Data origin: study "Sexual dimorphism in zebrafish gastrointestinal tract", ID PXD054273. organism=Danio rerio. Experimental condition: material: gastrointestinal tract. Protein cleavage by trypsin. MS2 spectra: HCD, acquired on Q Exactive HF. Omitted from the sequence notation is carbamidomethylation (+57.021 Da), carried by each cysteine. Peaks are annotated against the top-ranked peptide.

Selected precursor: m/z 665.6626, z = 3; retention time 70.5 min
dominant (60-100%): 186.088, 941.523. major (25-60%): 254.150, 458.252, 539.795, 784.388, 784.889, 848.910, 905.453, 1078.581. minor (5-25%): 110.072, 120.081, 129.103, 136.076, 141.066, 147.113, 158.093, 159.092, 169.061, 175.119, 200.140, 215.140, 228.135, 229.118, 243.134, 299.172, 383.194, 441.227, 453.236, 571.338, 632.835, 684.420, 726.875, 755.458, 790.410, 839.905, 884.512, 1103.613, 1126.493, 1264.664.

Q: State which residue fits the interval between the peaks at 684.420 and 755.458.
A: For a gap of 71.038, the match is alanine (A), with residue mass 71.037.

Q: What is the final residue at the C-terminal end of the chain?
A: That is arginine (R).

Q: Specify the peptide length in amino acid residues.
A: Residue count: 17.

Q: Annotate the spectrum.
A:
110.072  imm(H)
158.093  a2
159.092  imm(W)
169.061  b2-NH3
175.119  y1
186.088  b2
200.140  NI-CO internal
215.140  IE-CO internal
228.135  NI internal
243.134  IE internal
299.172  b3
441.227  y3-NH3
458.252  y3
539.795  y9 2+
571.338  y4
632.835  y10 2+
684.420  y5
726.875  y12 2+
755.458  y6
784.388  y13 2+
784.889  y13 2+ 13C
839.905  y14-H2O 2+
848.910  y14 2+
905.453  y15 2+
941.523  y8
1078.581  y9
1264.664  y10

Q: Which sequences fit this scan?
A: ANIEDSTWHGEALLPWR, probability 99%

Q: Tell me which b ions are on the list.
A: b2 and b3.